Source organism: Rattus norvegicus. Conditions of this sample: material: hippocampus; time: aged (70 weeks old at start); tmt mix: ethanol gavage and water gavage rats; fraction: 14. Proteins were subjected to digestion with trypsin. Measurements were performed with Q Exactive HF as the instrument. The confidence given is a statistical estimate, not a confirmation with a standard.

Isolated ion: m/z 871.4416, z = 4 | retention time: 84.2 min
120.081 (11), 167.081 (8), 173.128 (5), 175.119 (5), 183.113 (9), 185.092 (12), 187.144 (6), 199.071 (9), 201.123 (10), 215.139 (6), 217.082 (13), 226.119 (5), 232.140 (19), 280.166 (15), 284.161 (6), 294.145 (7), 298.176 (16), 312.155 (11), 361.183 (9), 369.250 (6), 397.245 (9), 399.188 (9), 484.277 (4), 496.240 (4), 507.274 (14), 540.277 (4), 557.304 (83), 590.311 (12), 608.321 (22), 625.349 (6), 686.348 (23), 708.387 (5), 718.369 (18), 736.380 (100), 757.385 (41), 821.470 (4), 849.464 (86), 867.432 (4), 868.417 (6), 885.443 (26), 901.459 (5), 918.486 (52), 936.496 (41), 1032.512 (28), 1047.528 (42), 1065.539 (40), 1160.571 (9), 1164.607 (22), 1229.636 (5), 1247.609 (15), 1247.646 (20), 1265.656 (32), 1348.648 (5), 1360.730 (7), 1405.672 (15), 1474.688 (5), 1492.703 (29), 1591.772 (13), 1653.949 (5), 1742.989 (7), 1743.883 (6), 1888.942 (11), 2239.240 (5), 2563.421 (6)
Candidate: (tmtpro)-SDTQLSEVTLSEPSIVSGTSQFQAEPVEGR (99%)
Modified residues: a TMTpro tag on the N-terminus | Elemental formula: C142[13C]7H241N37[15N]2O56 | Calculated monoisotopic mass: 3481.7385 Da | Mass error: -0.3 ppm | Intensity explained: 91% | Bonds covered: 23 of 29 | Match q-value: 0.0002 | Protein: Ankyrin 2 (Ank2, F1M5N3) | Position in protein: 3890-3919 | Taxon: Rattus norvegicus | Precursor neutral mass: 3481.737 Da | Residues whose order the peaks leave open: S1-D2, L10-E12, P13-I15, P26-V27
Marked peaks:
736.380 → b4+
849.464 → b5+
557.304 → y5+
918.486 → b6-H2O+
1047.528 → b7-H2O+
936.496 → b6+
757.385 → y7+
1065.539 → b7+
1265.656 → b9+
1492.703 → y14+
1032.512 → y9+
885.443 → y8+
686.348 → y6+
608.321 → b3+
1164.607 → b8+
1247.646 → b9-H2O+
232.140 → y2+
718.369 → b4-H2O+
298.176 → internal PSI
1247.609 → y11+
280.166 → internal PSI-H2O
1405.672 → y13+
507.274 → b2+
217.082 → internal DT
1591.772 → y15+
185.092 → internal PS
590.311 → b3-H2O+
1888.942 → y18+
120.081 → imm F
201.123 → internal LS
1160.571 → y10+
199.071 → internal DT-H2O
397.245 → internal PSIV
183.113 → internal LS-H2O
361.183 → y3+
167.081 → internal PS-H2O
1360.730 → b10-H2O+
187.144 → internal TL-CO
215.139 → internal TL
868.417 → y8-NH3+
1474.688 → y14-H2O+
1348.648 → y12+
708.387 → a4+
173.128 → internal LS-CO
175.119 → y1+
821.470 → a5+
867.432 → y8-H2O+
484.277 → internal PSIVS
540.277 → y5-NH3+